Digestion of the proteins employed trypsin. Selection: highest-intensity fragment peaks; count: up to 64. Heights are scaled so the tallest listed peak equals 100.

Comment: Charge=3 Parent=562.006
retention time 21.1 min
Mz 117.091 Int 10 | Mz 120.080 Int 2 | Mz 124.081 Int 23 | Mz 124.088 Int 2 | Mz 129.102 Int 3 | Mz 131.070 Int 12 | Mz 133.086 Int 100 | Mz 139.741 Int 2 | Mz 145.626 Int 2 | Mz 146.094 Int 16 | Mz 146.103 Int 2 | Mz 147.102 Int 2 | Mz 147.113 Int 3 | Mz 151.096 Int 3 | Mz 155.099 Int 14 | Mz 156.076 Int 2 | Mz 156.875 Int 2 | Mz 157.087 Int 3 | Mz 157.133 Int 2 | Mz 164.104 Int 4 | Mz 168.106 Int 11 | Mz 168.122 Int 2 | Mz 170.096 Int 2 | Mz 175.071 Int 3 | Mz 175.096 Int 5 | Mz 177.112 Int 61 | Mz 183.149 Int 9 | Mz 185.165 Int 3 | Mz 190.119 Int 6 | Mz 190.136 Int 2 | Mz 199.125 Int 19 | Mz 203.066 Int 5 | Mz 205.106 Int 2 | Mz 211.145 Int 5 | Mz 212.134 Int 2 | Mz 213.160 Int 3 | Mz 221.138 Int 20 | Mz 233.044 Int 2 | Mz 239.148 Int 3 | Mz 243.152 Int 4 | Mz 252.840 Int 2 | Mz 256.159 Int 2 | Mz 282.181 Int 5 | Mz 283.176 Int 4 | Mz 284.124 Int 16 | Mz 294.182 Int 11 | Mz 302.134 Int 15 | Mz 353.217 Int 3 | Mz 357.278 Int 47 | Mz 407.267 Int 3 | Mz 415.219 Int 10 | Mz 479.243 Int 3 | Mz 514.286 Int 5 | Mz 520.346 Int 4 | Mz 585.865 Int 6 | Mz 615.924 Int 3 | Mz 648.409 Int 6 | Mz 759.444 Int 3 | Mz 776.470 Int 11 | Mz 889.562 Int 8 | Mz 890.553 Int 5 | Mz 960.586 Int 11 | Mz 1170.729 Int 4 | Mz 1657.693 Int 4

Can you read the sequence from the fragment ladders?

Neutral mass 1682.996 Da (precursor m/z 562.006, 3+).

y-ion series, C-terminus onward, starting at 19.018 (water plus a proton):
y1 147.113: +128.095 = K
y2 294.182: +147.069 = F
y3 407.267: +113.085 = L/I
y4 520.346: +113.079 = L/I
y5 648.409: +128.063 = Q
y6 776.470: +128.061 = Q
y7 889.562: +113.092 = L/I
y8 960.586: +71.024 = A
y10 1170.729: +210.143 = maybe L/I + P; order not shown
Remaining mass between the last y ion and MH+: 513.27 = residues left unassigned

With a proton (1.007) as the starting point, the b ladder from the N-terminus reads:
b2 203.066: +202.059 = maybe A + M, or D + S; order not shown
b3 302.134: +99.068 = V
b4 415.219: +113.085 = L/I
b5 514.286: +99.067 = V

These singly charged ions give only part of the sequence: [202.059]VLV[210.143]ALQQLLFK. I and L are not distinguished.

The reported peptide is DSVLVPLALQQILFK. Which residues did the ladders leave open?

202.059 = DS (calculated 202.059)
210.143 = PL (calculated 210.137)
Its calculated mass is 1682.997 Da, and the precursor gives 1682.996.

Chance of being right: 0.99
Ion assignments:
120.080	imm. F
129.102	y1-H2O
147.113	y1
175.071	a2
203.066	b2
282.181	int PLA
284.124	b3-H2O
294.182	y2
302.134	b3
407.267	y3
415.219	b4
514.286	b5
520.346	y4
585.865	y10²⁺
648.409	y5
759.444	y6-NH3
776.470	y6
889.562	y7
960.586	y8
1170.729	y10